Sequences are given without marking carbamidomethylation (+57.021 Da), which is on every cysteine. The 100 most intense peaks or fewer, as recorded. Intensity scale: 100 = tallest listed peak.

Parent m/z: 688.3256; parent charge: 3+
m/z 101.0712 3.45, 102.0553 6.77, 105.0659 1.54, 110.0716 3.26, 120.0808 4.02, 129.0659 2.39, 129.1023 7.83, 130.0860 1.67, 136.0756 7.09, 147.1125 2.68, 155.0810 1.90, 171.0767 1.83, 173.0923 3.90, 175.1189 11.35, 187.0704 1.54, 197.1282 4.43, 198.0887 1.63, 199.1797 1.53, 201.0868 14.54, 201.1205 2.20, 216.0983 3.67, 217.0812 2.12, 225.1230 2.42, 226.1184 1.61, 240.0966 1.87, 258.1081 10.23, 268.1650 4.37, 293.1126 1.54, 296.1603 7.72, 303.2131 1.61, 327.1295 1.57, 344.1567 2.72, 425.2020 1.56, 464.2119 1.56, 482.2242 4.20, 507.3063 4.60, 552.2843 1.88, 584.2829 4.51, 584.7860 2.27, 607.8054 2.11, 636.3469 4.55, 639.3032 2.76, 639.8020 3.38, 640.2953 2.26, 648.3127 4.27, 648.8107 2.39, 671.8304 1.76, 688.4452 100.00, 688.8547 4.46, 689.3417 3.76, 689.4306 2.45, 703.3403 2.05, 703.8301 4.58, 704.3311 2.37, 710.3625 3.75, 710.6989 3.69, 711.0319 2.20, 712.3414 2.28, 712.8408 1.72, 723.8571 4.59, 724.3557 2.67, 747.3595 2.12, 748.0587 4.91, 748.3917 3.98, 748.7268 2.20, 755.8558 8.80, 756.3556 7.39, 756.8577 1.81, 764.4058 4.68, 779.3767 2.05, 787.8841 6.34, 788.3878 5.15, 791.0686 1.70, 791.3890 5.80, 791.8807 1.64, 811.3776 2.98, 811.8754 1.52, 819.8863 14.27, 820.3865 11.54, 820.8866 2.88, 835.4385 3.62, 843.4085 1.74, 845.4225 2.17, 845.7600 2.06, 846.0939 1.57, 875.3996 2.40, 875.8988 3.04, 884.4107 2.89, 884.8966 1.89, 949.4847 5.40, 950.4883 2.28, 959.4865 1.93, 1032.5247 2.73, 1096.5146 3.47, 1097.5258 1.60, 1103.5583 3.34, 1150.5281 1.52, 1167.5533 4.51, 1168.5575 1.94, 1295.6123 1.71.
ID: (pyro)-QLAEGASQQAM(ox)NAQEGFKR [confident]
Mods: cyclisation to pyroglutamate on the N-terminus and oxidation on M11
Formula: C85H135N27O31S
Residues the ladder does not order: Q1-L2, G16-F17
Fragment matches: 201.0868 -> AE internal, 819.8863 -> y15++, 820.3865 -> y15++ 13C, 175.1189 -> y1, 258.1081 -> QE internal, 755.8558 -> y13++, 296.1603 -> b3, 756.3556 -> y13++ 13C, 102.0553 -> immonium E, 787.8841 -> y15-CH4SO++, 949.4847 -> y8, 788.3878 -> y15-CH4SO++ 13C, 764.4058 -> y6, 507.3063 -> y4, 723.8571 -> y13-CH4SO++, 703.8301 -> y12-NH3++, 636.3469 -> y5, 584.2829 -> y10++, 1167.5533 -> y10, 197.1282 -> a2, 268.1650 -> a3, 648.3127 -> y11++, 482.2242 -> b5, 120.0808 -> immonium F, 173.0923 -> AE-CO internal, 216.0983 -> SQ internal, 835.4385 -> y7, 1096.5146 -> y9, 101.0712 -> immonium Q, 639.8020 -> y11-NH3++, 1103.5583 -> y10-CH4SO, 875.8988 -> y16-NH3++, 811.3776 -> y15-NH3++, 884.4107 -> y16++, 820.8866 -> y15++ 13C2, 639.3032 -> y11-H2O++, 1032.5247 -> y9-CH4SO, 344.1567 -> SQQ internal, 724.3557 -> y13-CH4SO++ 13C, 225.1230 -> b2, 875.3996 -> y16-H2O++, 648.8107 -> y11++ 13C, 129.0659 -> GA internal, 704.3311 -> y12-NH3++ 13C, 950.4883 -> y8 13C, 712.3414 -> y12++, 584.7860 -> y10++ 13C, 640.2953 -> b7, 703.3403 -> y12-H2O++, 1168.5575 -> y10 13C, 552.2843 -> y10-CH4SO++, 240.0966 -> QE-H2O internal, 756.8577 -> y13++ 13C2, 712.8408 -> y12++ 13C, 1295.6123 -> y11, 198.0887 -> SQ-H2O internal, 303.2131 -> y2, 1097.5258 -> y9 13C, 464.2119 -> b5-H2O, 425.2020 -> b4, 187.0704 -> EG internal, 811.8754 -> y15-NH3++ 13C, 1150.5281 -> y10-NH3

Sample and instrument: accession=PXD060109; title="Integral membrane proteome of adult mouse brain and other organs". Source species: Mus musculus. Enzyme: trypsin.